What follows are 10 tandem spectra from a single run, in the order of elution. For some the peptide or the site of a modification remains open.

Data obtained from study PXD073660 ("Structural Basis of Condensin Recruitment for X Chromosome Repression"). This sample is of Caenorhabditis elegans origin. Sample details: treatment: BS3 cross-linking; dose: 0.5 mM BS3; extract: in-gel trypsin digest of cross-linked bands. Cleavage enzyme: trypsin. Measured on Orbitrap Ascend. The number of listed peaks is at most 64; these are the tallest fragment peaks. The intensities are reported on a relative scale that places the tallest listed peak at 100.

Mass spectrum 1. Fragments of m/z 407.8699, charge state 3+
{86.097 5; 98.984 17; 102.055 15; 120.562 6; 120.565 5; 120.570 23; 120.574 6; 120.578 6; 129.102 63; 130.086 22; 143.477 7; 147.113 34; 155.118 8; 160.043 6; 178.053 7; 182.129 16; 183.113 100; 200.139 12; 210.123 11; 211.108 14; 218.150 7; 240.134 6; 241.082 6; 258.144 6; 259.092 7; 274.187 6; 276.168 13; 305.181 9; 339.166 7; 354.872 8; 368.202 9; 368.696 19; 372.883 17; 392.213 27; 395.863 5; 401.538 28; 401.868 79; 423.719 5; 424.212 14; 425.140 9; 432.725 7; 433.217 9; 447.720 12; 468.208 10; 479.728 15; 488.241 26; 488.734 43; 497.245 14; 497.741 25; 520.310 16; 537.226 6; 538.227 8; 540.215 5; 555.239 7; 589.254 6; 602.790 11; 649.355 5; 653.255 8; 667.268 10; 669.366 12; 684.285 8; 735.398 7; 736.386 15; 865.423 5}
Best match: QVEESQ(+0.98)KSSAK (confident)
Mods: deamidation on Q6
Explained intensity: 51%
Peak assignments: imm E at 102.06; y1-H2O at 129.10; y1-NH3 at 130.09; y1 at 147.11; a2 at 200.14; b2-H2O at 210.12; b2-NH3 at 211.11; y2 at 218.15; internal EE-H2O at 241.08; internal Q(+0.98)K at 258.14; internal EE at 259.09; y3 at 305.18; b3-H2O at 339.17; y7++ at 368.70; y4 at 392.21; parent-H2O+++ at 401.87; y8-H2O++ at 424.21; y8++ at 433.22; b4-H2O at 468.21; y9-H2O++ at 488.73; y9++ at 497.74; y5 at 520.31; b5-H2O at 555.24; y6 at 649.36; b6-H2O at 684.29; y7 at 736.39; y8 at 865.42

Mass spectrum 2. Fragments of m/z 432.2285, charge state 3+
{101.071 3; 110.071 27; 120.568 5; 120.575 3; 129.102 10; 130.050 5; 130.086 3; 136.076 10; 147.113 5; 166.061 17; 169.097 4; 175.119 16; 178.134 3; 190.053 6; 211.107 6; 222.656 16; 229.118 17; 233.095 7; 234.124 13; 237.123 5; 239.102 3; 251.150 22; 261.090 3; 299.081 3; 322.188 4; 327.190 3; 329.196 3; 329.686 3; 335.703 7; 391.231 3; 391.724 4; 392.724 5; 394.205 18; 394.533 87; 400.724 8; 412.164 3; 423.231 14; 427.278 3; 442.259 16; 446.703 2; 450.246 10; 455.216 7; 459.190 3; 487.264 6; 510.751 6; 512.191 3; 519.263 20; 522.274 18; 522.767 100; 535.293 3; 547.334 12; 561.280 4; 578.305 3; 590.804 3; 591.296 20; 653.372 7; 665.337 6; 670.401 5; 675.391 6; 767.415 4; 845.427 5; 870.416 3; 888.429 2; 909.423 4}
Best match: IHC(+57.02)VNPEIRR picked at isotope +1 (tentative); IHC(+57.02)VN(+0.98)PEIRR (doubtful)
The 1 Da shift has two readings: isotope or deamidation.
Peak assignments for the leading candidate: imm H at 110.07; y1 at 175.12; y3++ at 222.66; b2 at 251.15; y5-NH3++ at 327.19; y5++ at 335.70; y6++ at 392.72; y9+++ at 394.21; y3-NH3 at 427.28; y7++ at 442.26; y8++ at 522.27; y9++ at 590.80; y5-NH3 at 653.37; y5 at 670.40; y6-NH3 at 767.42

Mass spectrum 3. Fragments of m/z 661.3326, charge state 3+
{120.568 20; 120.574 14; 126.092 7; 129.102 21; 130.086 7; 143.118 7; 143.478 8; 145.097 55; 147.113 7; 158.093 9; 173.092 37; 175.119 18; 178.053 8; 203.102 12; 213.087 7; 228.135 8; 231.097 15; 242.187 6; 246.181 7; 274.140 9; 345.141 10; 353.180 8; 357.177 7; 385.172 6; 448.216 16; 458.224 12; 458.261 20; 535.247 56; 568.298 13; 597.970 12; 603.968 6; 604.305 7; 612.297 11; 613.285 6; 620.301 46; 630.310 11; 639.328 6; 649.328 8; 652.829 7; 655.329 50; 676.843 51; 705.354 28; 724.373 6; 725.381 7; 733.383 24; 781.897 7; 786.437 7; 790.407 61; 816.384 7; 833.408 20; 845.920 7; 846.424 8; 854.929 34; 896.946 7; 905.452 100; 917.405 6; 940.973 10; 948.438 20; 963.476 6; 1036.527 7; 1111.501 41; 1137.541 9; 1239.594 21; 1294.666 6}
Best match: TATENLIKYDQK(+42.01)SSADR (fairly confident)
Mods: acetylation on K12
Explained intensity: 82%
Peak assignments: imm K(ac)-NH3 at 126.09; imm K(ac) at 143.12; a2 at 145.10; y1-NH3 at 158.09; b2 at 173.09; y1 at 175.12; internal TE-CO at 203.10; internal TE-H2O at 213.09; internal NL at 228.14; internal TE at 231.10; internal IK at 242.19; b3 at 274.14; internal TEN at 345.14; y6++ at 353.18; internal ENL at 357.18; b4-H2O at 385.17; y4 at 448.22; internal TENL at 458.22; y5 at 535.25; y15+++ at 603.97; y15+++ isotope at 604.31; b6-H2O at 612.30; b6-NH3 at 613.29; y10++ at 620.30; b6 at 630.31; b11++ at 639.33; parent-H2O+++ at 655.33; y11++ at 676.84; y6 at 705.35; b12++ at 724.37; b7-H2O at 725.38; y12++ at 733.38; y13-NH3++ at 781.90; y13++ at 790.41; y7-NH3 at 816.38; y7 at 833.41; y14-H2O++ at 845.92; y14-H2O++ isotope at 846.42; y14++ at 854.93; y15-NH3++ at 896.95; y15++ at 905.45; y16++ at 940.97; y8 at 948.44; y9 at 1111.50; y10 at 1239.59

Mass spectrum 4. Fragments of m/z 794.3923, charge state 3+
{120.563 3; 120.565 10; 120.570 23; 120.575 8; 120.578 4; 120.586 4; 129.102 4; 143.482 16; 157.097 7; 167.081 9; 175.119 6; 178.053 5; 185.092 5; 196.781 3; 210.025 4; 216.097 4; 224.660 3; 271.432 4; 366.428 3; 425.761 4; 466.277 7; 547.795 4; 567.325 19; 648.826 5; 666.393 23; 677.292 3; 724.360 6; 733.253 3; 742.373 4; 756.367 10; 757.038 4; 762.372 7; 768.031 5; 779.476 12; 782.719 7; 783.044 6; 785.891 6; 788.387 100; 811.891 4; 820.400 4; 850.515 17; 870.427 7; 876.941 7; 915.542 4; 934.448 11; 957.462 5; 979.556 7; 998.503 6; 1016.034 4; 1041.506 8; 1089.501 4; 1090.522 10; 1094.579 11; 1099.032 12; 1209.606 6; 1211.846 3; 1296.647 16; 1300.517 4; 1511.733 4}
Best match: (+42.01)-AANSKDIQSQSDDEALVTKYR (fairly confident)
Mods: acetylation on the N-terminus
Explained intensity: 68%
Peak assignments: a2 at 157.10; b2-H2O at 167.08; y1 at 175.12; b2 at 185.09; internal QS at 216.10; y7++ at 425.76; y3 at 466.28; y9++ at 547.80; y4 at 567.33; y11++ at 648.83; y5 at 666.39; b7-H2O at 724.36; b7 at 742.37; y13++ at 756.37; y6 at 779.48; parent-H2O+++ at 788.39; y14-NH3++ at 811.89; y14++ at 820.40; y7 at 850.52; b8 at 870.43; y15++ at 876.94; y16++ at 934.45; b9 at 957.46; y8 at 979.56; y17++ at 998.50; y19-NH3++ at 1090.52; y9 at 1094.58; y19++ at 1099.03; y10 at 1209.61; y11 at 1296.65; y13 at 1511.73

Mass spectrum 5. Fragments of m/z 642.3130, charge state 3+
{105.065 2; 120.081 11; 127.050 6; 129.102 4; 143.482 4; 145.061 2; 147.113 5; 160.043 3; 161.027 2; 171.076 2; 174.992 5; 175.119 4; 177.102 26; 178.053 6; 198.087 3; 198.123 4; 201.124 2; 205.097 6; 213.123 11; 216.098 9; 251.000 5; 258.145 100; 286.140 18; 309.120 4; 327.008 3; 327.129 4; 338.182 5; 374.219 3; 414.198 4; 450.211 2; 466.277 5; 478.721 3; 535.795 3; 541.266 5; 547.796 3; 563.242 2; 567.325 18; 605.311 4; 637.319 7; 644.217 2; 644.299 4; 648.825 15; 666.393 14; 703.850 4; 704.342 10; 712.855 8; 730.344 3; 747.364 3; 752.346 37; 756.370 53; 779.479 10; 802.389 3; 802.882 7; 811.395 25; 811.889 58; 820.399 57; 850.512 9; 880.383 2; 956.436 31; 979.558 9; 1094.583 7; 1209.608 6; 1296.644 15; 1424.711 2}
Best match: D(+57.02)IQSQSDDEALVTKYR (tentative); (+57.02)-DIQSQSDDEALVTKYR (doubtful)
Positional isomers that this scan does not fully resolve.
Peak assignments for the leading candidate: a1 at 145.06; y1 at 175.12; internal QS-H2O at 198.09; internal VT at 201.12; internal QS at 216.10; a2 at 258.15; b2 at 286.14; y2 at 338.18; b3 at 414.20; y3 at 466.28; y9++ at 547.80; y4 at 567.33; y10++ at 605.31; y11++ at 648.83; y5 at 666.39; y12-H2O++ at 703.85; y12-NH3++ at 704.34; y12++ at 712.86; y13-H2O++ at 747.36; y13++ at 756.37; y6 at 779.48; y14-H2O++ at 811.40; y14-NH3++ at 811.89; y14++ at 820.40; y7 at 850.51; y8 at 979.56; y9 at 1094.58; y10 at 1209.61; y11 at 1296.64; y12 at 1424.71

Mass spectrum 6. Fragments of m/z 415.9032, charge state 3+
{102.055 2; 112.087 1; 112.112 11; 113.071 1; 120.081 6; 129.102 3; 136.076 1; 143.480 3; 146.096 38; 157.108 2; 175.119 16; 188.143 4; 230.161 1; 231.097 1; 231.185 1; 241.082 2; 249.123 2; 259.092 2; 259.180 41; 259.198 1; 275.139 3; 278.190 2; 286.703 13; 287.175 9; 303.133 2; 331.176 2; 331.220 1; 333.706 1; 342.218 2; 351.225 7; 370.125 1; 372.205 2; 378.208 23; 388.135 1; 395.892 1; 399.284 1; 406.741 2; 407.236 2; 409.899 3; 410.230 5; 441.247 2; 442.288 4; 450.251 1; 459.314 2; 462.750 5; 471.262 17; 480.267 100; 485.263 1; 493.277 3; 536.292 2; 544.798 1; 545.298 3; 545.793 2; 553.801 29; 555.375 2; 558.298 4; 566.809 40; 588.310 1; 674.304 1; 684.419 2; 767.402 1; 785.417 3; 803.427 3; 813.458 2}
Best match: (+26.02)-IFEEEIKRR (fairly confident)
Mods: an acetaldehyde adduct on the N-terminus
Explained intensity: 65%
Peak assignments: imm E at 102.06; imm R-NH3 at 112.09; a1 at 112.11; imm F at 120.08; y1-H2O at 157.11; y1 at 175.12; y3++ at 230.16; internal EE-CO at 231.10; internal EE-H2O at 241.08; internal EE at 259.09; a2 at 259.18; y4-NH3++ at 278.19; y4++ at 286.70; b2 at 287.18; y2 at 331.22; y5-H2O++ at 342.22; y5++ at 351.23; internal EEE-H2O at 370.13; internal EEE at 388.14; y6-H2O++ at 406.74; y6-NH3++ at 407.24; parent-H2O+++ at 409.90; parent-NH3+++ at 410.23; y3-NH3 at 442.29; y3 at 459.31; y7-H2O++ at 471.26; y7++ at 480.27; b8++ at 536.29; y8-H2O++ at 544.80; y8++ at 553.80; y4-NH3 at 555.38; b5 at 674.30; y5-NH3 at 684.42; y6-NH3 at 813.46

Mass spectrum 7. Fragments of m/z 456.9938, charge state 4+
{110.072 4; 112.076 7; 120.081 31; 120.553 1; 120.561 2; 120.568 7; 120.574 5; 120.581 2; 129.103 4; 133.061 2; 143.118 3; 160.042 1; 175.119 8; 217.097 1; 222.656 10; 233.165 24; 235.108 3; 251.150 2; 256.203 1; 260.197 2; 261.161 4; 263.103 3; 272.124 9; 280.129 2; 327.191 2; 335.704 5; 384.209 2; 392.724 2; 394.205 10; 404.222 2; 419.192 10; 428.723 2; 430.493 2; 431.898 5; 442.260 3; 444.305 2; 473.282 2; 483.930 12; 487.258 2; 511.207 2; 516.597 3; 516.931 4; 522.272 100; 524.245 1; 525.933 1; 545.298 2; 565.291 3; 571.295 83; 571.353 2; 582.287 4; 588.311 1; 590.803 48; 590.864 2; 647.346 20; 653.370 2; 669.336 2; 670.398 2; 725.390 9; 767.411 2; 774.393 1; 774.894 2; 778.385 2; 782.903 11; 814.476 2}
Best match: LFDK(+27.99)IHC(+57.02)VNPEIRR (fairly confident)
Mods: formylation on K4 and carbamidomethylation on C7
Explained intensity: 86%
Peak assignments: imm H at 110.07; imm F at 120.08; y1 at 175.12; y3++ at 222.66; a2 at 233.17; internal FD-CO at 235.11; internal IH at 251.15; b2 at 261.16; internal FD at 263.10; internal DK(+27.99) at 272.12; y5-NH3++ at 327.19; y5++ at 335.70; y6-NH3++ at 384.21; y6++ at 392.72; y9+++ at 394.21; internal FDK(+27.99) at 419.19; y13++++ at 428.72; y10+++ at 431.90; y7++ at 442.26; y3 at 444.31; y11+++ at 483.93; internal HC(+57.02)VN at 511.21; y8++ at 522.27; y13+++ at 571.30; y9-NH3++ at 582.29; y9++ at 590.80; y10++ at 647.35; y5-NH3 at 653.37; y5 at 670.40; y11++ at 725.39; y6-NH3 at 767.41; y12-NH3++ at 774.39; y12-NH3++ isotope at 774.89; y12++ at 782.90

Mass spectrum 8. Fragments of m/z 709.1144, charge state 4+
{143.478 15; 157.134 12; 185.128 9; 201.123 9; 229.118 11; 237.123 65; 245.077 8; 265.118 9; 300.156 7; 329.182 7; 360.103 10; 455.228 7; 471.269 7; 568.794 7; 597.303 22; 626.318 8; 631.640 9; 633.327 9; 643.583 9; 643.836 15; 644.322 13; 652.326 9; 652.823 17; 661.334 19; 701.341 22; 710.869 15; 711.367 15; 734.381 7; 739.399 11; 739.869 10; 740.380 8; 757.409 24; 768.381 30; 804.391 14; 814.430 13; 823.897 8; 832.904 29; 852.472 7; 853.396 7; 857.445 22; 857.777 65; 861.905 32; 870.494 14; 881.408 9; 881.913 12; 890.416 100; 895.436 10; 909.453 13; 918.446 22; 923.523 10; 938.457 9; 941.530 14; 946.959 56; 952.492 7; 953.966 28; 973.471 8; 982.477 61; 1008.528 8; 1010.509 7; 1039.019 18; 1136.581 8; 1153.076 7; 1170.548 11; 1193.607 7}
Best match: AGLSSIDLLALDEDVQGQVSESHK(+57.02)HK (doubtful); AGLSSIDLLALDEDVQGQVSESH(+57.02)KHK (doubtful); AGLSSIDLLALDEDVQGQVSESHKH(+57.02)K (doubtful); AGLSSIDLLALDEDVQGQVSE(+57.02)SHKHK (doubtful)
Positional isomers that this scan does not fully resolve.
Peak assignments for the leading candidate: internal LA-CO at 157.13; internal LA at 185.13; internal LS at 201.12; internal ID at 229.12; internal DE at 245.08; internal ALD at 300.16; b4 at 329.18; internal DED at 360.10; y7++ at 455.23; y9++ at 568.79; y10++ at 597.30; b7-H2O at 626.32; y16+++ at 631.64; b7 at 644.32; y11-H2O++ at 652.33; y11-NH3++ at 652.82; y11++ at 661.33; y12++ at 710.87; y12++ isotope at 711.37; b8-H2O at 739.40; b8 at 757.41; y13++ at 768.38; y14-H2O++ at 823.90; y14++ at 832.90; b9 at 870.49; y15-H2O++ at 881.41; y15-H2O++ isotope at 881.91; y15++ at 890.42; y7 at 909.45; b10-H2O at 923.52; b10 at 941.53; y16++ at 946.96; y17-H2O++ at 973.47; y17++ at 982.48; y8 at 1008.53; y18++ at 1039.02; y9 at 1136.58; y20++ at 1153.08; y10 at 1193.61

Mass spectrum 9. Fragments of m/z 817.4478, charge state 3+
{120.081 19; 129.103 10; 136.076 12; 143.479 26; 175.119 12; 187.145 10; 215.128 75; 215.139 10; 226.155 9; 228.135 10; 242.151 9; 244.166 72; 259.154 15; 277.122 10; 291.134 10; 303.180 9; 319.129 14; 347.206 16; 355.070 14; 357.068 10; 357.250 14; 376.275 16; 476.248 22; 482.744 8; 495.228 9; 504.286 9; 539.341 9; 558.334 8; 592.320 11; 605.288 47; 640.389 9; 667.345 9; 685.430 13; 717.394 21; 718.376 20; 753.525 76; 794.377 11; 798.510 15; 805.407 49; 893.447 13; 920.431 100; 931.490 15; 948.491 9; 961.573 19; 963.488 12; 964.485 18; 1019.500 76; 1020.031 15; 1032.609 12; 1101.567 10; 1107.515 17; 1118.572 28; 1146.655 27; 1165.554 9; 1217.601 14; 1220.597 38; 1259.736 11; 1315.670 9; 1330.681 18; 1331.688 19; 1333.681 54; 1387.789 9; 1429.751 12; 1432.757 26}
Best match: LM(+31.99)AFIGEVAVQLNAYIQVTIPK (fairly confident)
Mods: dioxidation on M2
Explained intensity: 25%
Peak assignments: imm F at 120.08; y1-H2O at 129.10; imm Y at 136.08; y2-H2O at 226.16; y2 at 244.17; b2 at 277.12; y3 at 357.25; internal AYIQ at 476.25; b4 at 495.23; internal YIQV at 504.29; y6 at 685.43; b7 at 794.38; y7 at 798.51; b8 at 893.45; y8 at 961.57; b9 at 964.49; y9 at 1032.61; y10 at 1146.66; y11 at 1259.74; y12 at 1387.79

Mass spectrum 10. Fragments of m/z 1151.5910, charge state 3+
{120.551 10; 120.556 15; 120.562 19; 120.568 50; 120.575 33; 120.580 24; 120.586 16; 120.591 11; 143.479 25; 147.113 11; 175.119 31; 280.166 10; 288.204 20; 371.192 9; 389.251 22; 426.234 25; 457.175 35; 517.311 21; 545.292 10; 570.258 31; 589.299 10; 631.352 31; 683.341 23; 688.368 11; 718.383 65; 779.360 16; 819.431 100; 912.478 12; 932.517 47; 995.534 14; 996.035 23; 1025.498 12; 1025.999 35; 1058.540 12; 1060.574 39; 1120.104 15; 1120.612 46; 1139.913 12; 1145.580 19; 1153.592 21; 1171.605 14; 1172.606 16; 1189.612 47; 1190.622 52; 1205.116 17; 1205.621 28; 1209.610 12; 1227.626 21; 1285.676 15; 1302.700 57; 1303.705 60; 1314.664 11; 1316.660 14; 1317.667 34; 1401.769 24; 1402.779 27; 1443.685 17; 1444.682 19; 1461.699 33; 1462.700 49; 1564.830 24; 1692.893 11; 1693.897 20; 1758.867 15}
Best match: not identified